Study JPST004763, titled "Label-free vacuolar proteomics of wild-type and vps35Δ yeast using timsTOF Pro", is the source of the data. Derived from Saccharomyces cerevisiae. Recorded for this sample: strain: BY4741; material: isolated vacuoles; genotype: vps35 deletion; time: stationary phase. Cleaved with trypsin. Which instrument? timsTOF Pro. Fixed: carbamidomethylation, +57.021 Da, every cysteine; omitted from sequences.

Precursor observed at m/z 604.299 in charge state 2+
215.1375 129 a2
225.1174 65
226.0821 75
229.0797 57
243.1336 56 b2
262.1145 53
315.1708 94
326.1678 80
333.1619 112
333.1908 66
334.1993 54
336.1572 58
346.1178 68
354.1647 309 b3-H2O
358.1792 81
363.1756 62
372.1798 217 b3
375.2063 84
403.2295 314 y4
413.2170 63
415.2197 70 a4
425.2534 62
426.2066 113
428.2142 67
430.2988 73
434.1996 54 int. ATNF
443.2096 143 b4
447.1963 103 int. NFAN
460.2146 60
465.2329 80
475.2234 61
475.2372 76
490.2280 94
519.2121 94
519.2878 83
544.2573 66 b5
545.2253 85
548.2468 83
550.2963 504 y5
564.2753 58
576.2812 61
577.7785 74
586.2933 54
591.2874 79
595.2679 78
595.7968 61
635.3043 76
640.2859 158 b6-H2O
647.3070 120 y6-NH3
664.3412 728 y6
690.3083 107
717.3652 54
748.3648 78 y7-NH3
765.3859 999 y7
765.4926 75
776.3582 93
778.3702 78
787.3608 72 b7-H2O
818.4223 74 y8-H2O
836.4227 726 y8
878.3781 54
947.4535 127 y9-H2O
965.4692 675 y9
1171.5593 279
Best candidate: ELEATNFANAK
How sure: 99%
Modifications: none
Formula: C52H82N14O19
Calculated monoisotopic mass: 1206.5881 Da
Matched intensity: 63%
From protein: Protein STB3 (STB3, Q12427)
Observed mass: 1206.583 Da
Order not fixed by the main ion series: E1-L2, A8-K11